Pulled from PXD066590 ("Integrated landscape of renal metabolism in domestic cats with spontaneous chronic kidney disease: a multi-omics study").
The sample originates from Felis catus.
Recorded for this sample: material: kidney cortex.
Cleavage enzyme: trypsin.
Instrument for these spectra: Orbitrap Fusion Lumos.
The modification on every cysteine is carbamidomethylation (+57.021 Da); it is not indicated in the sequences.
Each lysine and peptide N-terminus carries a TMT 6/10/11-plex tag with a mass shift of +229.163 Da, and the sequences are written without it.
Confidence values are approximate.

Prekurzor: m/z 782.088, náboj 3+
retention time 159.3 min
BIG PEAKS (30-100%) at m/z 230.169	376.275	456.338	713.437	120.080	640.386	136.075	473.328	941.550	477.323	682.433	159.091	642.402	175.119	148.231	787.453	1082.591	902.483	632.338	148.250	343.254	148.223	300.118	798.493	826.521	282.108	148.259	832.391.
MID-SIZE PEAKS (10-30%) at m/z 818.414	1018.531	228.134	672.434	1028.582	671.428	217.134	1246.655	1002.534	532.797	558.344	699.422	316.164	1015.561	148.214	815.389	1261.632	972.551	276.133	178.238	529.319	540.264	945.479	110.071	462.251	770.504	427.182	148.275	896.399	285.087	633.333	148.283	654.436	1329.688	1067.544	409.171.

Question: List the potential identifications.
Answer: ELGLALDSWDLDFYTK, probability 0.98

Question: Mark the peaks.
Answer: 376.275: y1 +K, 477.323: y2 +T, 640.386: y3 +Y, 787.453: y4 +F, 902.483: y5 +D, 1015.561: y6 +L, 529.319: b3 +ELG, 642.402: b4 +L, 713.437: b5 +A, 826.521: b6 +L, 941.550: b7 +D, 1028.582: b8 +S, 1329.688: b10 +WD, 120.080: F immonium, 136.075: Y immonium, 159.091: W immonium, 230.169: cleaved tag

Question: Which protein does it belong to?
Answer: phosphoribosylformylglycinamidine synthase (PFAS, A0ABI8AJN8), residues 190 to 205.